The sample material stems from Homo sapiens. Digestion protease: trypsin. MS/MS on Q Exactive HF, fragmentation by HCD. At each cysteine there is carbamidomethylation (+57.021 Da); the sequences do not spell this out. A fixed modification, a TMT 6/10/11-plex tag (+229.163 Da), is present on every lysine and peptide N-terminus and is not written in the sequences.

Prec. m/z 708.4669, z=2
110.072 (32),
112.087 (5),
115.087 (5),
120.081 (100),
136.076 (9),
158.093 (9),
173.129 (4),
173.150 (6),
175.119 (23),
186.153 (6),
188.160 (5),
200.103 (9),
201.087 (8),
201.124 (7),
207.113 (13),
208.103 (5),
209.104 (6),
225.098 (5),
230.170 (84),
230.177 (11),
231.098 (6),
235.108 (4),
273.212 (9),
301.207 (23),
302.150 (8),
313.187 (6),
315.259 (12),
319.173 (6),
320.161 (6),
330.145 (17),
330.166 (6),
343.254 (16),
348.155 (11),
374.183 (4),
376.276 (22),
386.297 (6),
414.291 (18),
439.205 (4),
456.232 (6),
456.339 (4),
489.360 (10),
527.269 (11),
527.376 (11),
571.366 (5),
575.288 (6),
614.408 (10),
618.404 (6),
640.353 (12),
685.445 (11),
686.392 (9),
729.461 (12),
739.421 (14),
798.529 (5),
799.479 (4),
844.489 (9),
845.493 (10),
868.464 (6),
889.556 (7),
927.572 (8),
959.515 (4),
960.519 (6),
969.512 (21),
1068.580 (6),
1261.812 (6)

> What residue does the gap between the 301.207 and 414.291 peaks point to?
For a gap of 113.084, the match is leucine or isoleucine (L/I), with residue mass 113.084.

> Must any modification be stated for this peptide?
Negative.

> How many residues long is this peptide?
Number of residues: 9.

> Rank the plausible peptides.
ALLSALELK
Match confidence: near certain

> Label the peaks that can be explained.
230.170 [tag ion], 273.212 [a1], 301.207 [b1], 376.276 [y1], 386.297 [a2], 414.291 [b2], 489.360 [y2], 527.376 [b3], 614.408 [b4], 618.404 [y3], 685.445 [b5], 798.529 [b6], 889.556 [y6], 927.572 [b7]